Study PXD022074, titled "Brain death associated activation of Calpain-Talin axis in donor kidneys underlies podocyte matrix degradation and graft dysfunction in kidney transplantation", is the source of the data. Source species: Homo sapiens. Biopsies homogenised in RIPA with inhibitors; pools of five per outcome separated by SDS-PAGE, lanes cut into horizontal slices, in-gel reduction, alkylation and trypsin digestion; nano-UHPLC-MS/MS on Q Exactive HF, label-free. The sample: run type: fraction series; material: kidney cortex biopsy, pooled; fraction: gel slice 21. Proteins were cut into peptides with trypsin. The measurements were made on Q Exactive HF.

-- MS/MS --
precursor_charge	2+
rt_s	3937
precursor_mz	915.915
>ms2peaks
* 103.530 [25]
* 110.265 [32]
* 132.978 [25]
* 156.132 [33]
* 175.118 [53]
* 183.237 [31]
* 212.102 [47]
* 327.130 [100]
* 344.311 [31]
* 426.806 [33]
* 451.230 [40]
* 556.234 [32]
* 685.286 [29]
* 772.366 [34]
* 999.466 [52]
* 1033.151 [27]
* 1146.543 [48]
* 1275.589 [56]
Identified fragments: 175.12 y1; 451.23 y3; 772.37 y6; 1146.54 y9; 1275.59 y10; 212.10 b2; 327.13 b3; 556.23 b5; 685.29 b6
Top candidate: [+26.0157]-ANDTQEFNLSAYFER
ID confidence: highly likely, 85%
Not ruled out: something unlisted [less likely, 15%]
Modifications: an acetaldehyde adduct on the N-terminus; Calculated monoisotopic mass: 1829.8220 Da; Share of listed intensity explained: 60%; Precursor neutral mass: 1829.815 Da